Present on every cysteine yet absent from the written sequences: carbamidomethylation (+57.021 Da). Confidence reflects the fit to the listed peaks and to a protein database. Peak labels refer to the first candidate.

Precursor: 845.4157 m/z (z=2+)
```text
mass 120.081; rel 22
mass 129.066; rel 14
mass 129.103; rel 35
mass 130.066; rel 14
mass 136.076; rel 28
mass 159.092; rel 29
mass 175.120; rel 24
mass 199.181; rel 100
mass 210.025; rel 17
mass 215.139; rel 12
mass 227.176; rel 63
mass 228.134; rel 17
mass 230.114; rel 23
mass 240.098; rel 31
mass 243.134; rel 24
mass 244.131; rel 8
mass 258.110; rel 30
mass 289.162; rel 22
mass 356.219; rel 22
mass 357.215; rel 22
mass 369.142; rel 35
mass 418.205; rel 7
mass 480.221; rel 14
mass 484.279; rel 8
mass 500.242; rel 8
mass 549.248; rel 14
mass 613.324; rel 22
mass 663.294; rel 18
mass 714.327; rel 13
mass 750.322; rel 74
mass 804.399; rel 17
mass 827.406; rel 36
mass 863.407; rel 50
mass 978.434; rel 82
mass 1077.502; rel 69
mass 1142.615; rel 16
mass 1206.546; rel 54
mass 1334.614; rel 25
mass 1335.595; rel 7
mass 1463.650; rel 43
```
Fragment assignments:
m/z 175.120: y1
m/z 199.181: a2
m/z 215.139: internal-IE-28
m/z 227.176: b2
m/z 230.114: internal-EQ-28
m/z 240.098: internal-EQ-18
m/z 243.134: internal-IE
m/z 258.110: internal-EQ
m/z 289.162: y2
m/z 356.219: b3
m/z 418.205: y3
m/z 484.279: b4
m/z 549.248: y4
m/z 613.324: b5
m/z 663.294: y5
m/z 750.322: y6
m/z 863.407: y7
m/z 978.434: y8
m/z 1077.502: y9
m/z 1206.546: y10
m/z 1334.614: y11
m/z 1463.650: y12
Possible sequences:
1. IIEQEVDISNMENR [99%]
Error: +7.6 ppm
Bonds covered: 12 of 13
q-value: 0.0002

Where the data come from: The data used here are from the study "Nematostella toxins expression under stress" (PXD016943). Sample origin: Nematostella vectensis. Experimental condition: material: whole polyps (3 females pooled); strain: North Carolina population; treatment: control (20 °C, normal conditions). Digestion: trypsin. Acquired on Q Exactive with HCD.